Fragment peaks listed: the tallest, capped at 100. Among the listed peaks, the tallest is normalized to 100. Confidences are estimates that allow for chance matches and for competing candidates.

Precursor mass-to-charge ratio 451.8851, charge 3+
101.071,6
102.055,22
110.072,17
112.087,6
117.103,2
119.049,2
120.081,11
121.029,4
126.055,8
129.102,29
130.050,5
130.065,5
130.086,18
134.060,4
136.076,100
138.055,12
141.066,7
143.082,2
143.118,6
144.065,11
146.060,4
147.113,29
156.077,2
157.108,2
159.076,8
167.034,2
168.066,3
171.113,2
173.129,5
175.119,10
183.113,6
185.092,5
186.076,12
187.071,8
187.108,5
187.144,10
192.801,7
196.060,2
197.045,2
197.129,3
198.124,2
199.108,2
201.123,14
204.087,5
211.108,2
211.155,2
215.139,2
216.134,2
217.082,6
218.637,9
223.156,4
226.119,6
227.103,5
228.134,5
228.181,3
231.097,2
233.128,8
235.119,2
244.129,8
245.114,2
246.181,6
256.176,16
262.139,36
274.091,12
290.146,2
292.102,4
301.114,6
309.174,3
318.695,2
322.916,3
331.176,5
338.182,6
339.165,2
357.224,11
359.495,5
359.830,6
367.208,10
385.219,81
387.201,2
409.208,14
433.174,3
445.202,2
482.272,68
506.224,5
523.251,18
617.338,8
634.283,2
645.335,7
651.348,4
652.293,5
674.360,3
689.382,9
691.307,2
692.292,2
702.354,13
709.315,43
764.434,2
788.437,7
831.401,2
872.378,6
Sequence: RVEPYGENFN[Deamidated]K
Conf.: confident
PTMs: deamidation on N10; Theoretical neutral mass: 1352.6361 Da; Error: -1.9 ppm; Intensity explained: 66%; Bond coverage: 9 of 10; From protein: Apolipoprotein A-IV (APOA4, P06727); Location: 306-316; Organism: Homo sapiens; Measured neutral mass: 1352.633 Da
Interpreted peaks: imm. E (102.055), imm. R-NH3 (112.087), b2-NH3++ (120.081), y1-H2O (129.102), y1-NH3 (130.086), imm. Y (136.076), y1 (147.113), GE-CO internal (159.076), GE internal (187.071), EP-CO internal (199.108), EP internal (227.103), a2 (228.181), b4-NH3++ (233.128), y2-H2O (244.129), y2-NH3 (245.114), b2 (256.176), y2 (262.139), GEN internal (301.114), a3 (357.224), b3-H2O (367.208), b3 (385.219), y3 (409.208), b4 (482.272), y4-NH3 (506.224), y4 (523.251), a5 (617.338), y5-H2O (634.283), b5 (645.335), y5 (652.293), a6 (674.360), y6-H2O (691.307), y6-NH3 (692.292), b6 (702.354), y6 (709.315), b7 (831.401), y7 (872.378)

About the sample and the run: Source species: Homo sapiens. The proteins underwent trypsin digestion. Fragmentation was carried out by HCD.